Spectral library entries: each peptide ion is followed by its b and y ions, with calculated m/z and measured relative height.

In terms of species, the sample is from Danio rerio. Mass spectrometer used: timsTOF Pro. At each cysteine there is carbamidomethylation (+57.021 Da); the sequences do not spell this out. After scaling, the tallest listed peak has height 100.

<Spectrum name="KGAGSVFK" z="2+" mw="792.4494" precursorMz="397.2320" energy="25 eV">
<MZ>257.161 294.181 314.182 393.250 401.214 480.282 500.283 537.303 608.340 647.351 665.362</MZ>
<rel_int>15 49 19 23 17 4 41 19 19 17 100</rel_int>
<label>"b3" "y2" "b4" "y3" "b5" "y4" "b6" "y5" "y6" "b7" "y7"</label>
</Spectrum>

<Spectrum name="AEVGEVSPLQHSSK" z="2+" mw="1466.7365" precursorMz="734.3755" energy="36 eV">
<MZ>201.087 300.155 321.177 357.177 458.236 486.219 585.288 586.294 672.320 699.378 769.373 796.431 882.457 883.463 982.532 1111.574 1147.574 1168.596 1267.664</MZ>
<rel_int>29 33 32 56 52 100 36 30 21 21 7 58 6 71 26 34 24 12 21</rel_int>
<label>"b2" "b3" "y3" "b4" "y4" "b5" "b6" "y5" "b7" "y6" "b8" "y7" "b9" "y8" "y9" "y10" "b11" "y11" "y12"</label>
</Spectrum>

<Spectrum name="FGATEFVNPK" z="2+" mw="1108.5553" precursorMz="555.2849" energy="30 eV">
<MZ>205.097 244.166 276.134 358.208 377.182 457.277 506.225 604.345 653.293 733.388 752.361 834.436 866.404 905.473 962.494 963.457</MZ>
<rel_int>42 55 67 100 20 67 70 35 24 62 29 56 11 46 11 25</rel_int>
<label>"b2" "y2" "b3" "y3" "b4" "y4" "b5" "y5" "b6" "y6" "b7" "y7" "b8" "y8" "y9" "b9"</label>
</Spectrum>

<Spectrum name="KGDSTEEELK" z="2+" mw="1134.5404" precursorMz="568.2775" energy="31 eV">
<MZ>260.197 301.151 388.183 389.239 489.230 518.282 618.273 647.325 747.316 748.372 835.404 876.358 950.431 989.442 1007.453</MZ>
<rel_int>90 78 100 73 65 59 56 14 70 58 64 12 28 23 51</rel_int>
<label>"y2" "b3" "b4" "y3" "b5" "y4" "b6" "y5" "b7" "y6" "y7" "b8" "y8" "b9" "y9"</label>
</Spectrum>